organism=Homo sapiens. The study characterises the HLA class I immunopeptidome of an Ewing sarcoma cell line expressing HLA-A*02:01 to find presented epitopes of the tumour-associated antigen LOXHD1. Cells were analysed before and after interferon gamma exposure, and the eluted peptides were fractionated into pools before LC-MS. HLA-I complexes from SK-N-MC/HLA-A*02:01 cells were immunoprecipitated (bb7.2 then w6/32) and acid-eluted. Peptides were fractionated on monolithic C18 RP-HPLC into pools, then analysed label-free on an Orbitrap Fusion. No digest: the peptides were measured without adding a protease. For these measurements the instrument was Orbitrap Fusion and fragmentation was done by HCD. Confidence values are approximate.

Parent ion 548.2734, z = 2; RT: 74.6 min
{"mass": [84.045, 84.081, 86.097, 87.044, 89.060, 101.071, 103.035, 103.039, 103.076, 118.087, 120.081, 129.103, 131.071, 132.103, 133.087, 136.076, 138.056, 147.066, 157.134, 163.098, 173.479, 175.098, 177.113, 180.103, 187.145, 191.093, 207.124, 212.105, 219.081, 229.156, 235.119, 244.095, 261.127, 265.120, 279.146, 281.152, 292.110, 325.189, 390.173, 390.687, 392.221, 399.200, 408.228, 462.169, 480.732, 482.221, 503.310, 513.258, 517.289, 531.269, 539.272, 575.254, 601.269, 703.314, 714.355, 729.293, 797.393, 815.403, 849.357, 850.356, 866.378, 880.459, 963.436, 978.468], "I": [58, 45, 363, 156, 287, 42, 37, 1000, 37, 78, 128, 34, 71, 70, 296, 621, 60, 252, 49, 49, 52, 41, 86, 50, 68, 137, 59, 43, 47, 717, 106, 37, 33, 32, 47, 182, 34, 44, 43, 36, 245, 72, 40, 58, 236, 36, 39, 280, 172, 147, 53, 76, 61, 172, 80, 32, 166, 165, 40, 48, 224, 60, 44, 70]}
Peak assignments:
118.09  y(1) +V
281.15  y(2) +Y
261.13  b(2) +IM[Oxidation]
390.17  b(3) +E
601.27  b(5) +PN
714.36  b(6) +L
815.40  b(7) +T
978.47  b(8) +Y
797.39  b(7)-18
539.27  precursor-18^2
325.19  internal PNL
84.05  imm E-18
86.10  imm L/I
136.08  imm Y
Suggested sequence: IM[Oxidation]EPNLTYV
Reliability: almost certain
Other contenders: none
Mods: oxidation on M2
Formula: C49H78N10O16S
Theoretical neutral mass: 1094.5318 Da
Explained intensity: 24%
Species: Homo sapiens
Order not shown by the fragments: I1-M2, P4-N5